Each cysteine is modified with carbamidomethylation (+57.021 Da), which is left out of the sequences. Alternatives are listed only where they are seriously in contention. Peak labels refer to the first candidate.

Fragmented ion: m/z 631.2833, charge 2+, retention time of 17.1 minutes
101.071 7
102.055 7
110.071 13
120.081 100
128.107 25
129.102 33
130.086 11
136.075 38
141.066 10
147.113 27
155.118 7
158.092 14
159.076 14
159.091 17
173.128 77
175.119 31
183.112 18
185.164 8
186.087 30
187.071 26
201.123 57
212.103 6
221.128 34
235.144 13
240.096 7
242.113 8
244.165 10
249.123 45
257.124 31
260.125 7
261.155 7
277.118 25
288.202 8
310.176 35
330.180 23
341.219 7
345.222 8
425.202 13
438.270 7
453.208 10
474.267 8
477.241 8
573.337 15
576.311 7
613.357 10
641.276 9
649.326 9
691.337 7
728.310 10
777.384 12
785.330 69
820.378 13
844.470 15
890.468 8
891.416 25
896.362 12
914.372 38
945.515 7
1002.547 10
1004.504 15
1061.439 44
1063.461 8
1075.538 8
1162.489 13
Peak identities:
- y1+ +K, 147.113
- y2+ +Y, 310.176
- y3+ +D, 425.202
- y5+ +SE, 641.276
- y6+ +S, 728.310
- y7+ +G, 785.330
- y8+ +E, 914.372
- y9+ +F, 1061.439
- y10+ +T, 1162.489
- b2+ +VT, 201.123
- y1-H2O+, 129.102
- y1-NH3+, 130.086
- y8-H2O+, 896.362
- b2-H2O+, 183.112
- b3-H2O+, 330.180
- a2+, 173.128
- EG-CO internal, 159.076
- EG internal, 187.071
- TF-CO internal, 221.128
- TF internal, 249.123
- FE internal, 277.118
- imm(E), 102.055
- imm(F), 120.081
- imm(Y), 136.075
Candidate: VTFEGSSEDYK (confident)
Modifications: none
Share of listed intensity explained: 62%
Bond coverage: 9 of 10
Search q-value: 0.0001
Taxon: Arabidopsis thaliana
Measured neutral mass: 1260.552 Da

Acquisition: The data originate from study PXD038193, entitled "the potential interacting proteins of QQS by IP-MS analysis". The material is from Arabidopsis thaliana. Conditions of this sample: material: anthers; time: flower stage 12-15; genotype: wild type; extract: anti-FLAG immunoprecipitation. The protein sample was treated with trypsin for digestion. Instrument: LTQ (fragmentation by HCD).